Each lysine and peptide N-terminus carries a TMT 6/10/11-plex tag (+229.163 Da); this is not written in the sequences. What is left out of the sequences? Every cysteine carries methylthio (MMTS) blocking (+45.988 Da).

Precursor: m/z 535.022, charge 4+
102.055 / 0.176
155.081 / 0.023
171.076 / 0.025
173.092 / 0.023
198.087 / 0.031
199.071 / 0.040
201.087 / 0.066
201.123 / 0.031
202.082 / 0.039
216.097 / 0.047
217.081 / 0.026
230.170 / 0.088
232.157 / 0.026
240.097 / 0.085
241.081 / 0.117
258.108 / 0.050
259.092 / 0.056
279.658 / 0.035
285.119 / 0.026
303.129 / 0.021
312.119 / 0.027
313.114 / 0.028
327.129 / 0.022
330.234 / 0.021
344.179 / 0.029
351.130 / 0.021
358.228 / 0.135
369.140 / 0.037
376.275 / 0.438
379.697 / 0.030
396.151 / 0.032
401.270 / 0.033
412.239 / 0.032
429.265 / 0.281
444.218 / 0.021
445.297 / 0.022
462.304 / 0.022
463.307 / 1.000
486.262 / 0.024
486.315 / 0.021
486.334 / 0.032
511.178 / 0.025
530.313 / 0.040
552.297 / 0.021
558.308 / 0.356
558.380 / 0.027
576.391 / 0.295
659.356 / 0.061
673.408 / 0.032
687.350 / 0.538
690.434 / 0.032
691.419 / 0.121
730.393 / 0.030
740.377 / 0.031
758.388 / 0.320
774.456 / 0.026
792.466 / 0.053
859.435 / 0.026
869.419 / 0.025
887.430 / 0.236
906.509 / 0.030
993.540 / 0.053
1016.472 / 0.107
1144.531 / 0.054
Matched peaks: y1+ = 376.275, y2+ = 463.307, y2++ = 232.157, y3+ = 576.391, y4+ = 691.419, y5+ = 792.466, y6+ = 906.509, y7+ = 993.540, b1+ = 358.228, b2+ = 429.265, b3+ = 558.308, b4+ = 687.350, b5+ = 758.388, b6+ = 887.430, b7+ = 1016.472, b8+ = 1144.531, y2-H2O+ = 445.297, y3-H2O+ = 558.380, y4-H2O+ = 673.408, y5-H2O+ = 774.456, y8-H2O++ = 552.297, b2-NH3+ = 412.239, b5-H2O+ = 740.377, b6-H2O+ = 869.419, a1+ = 330.234, a2+ = 401.270, a3+ = 530.313, a4+ = 659.356, a5+ = 730.393, a6+ = 859.435, internal-AE-CO = 173.092, internal-QS-H2O = 198.087, internal-TN(+0.98)-H2O = 199.071, internal-AE = 201.087, internal-LS = 201.123, internal-SN = 202.082, internal-QS = 216.097, internal-TN(+0.98) = 217.081, internal-EQ-H2O = 240.097, internal-EE-H2O = 241.081, internal-EQ = 258.108, internal-EE = 259.092, internal-SNT-H2O = 285.119, internal-SNT = 303.129, imm E = 102.055, tag ion = 230.170
Candidate peptides:
1. QAEEAEEQSNTN(+0.98)LSK	0.90
2. QAEEAEEQSN(+0.98)TNLSK	0.05
These differ only in where the modification sits.
Modified residues: deamidation on N12
Calculated monoisotopic mass: 2136.0588 Da
Explained intensity: 92%
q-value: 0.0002
Protein: Myosin-2 (Myh2, G3UW82)
Measured neutral mass: 2136.059 Da

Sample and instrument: The sample analysed here came from Mus musculus. Sample conditions: strain: C57BL/6J; material: quadriceps muscle; extract: TiO2 phosphopeptide enrichment (acetyl-lysine flow-through); sex: female; mixed groups: young, aged, aged + Corylin, pooled reference. Proteins were cut into peptides with trypsin. Instrument for these spectra: Orbitrap Fusion Lumos.